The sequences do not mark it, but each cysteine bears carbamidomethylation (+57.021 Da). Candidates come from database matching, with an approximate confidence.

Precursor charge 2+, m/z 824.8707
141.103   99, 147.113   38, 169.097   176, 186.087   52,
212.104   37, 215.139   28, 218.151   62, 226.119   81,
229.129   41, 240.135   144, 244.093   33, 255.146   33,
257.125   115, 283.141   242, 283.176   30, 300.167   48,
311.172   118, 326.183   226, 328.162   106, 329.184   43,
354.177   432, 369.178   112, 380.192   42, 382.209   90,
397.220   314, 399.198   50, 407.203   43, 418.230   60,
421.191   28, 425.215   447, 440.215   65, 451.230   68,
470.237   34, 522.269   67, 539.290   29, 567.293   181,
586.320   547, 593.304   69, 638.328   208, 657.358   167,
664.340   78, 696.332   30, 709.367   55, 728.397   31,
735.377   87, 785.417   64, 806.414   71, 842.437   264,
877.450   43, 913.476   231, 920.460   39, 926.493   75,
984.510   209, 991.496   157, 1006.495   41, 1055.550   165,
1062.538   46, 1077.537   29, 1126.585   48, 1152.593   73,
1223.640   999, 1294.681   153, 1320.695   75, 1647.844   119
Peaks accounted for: 329.18 -> a(3), 147.11 -> y(1), 244.09 -> b(2), 421.19 -> y(3)
Candidate peptides:
#1 NELDM[+15.9949]YAYVLNCK (good, 90%)
PTMs: oxidation on M5 | Chemical formula: C71H109N17O24S2 | Error: -0.3 ppm | Matched intensity: 2% | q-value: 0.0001 | Protein: Isocitrate dehydrogenase [NAD] subunit gamma, mitochondrial-like (LOC113502727, A0A7E5WHI0) | Residues: 139-151

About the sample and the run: The study covers Spodoptera frugiperda and Trichoplusia ni. Sample details: strain: High Five; material: cells; extract: tryptic peptides, high pH reversed-phase prefractionated; method: MaxQuant Andromeda peak list, HCD FTMS. The proteins had been digested by trypsin. Fragments with a clear isotope pattern were recalculated as singly charged ions.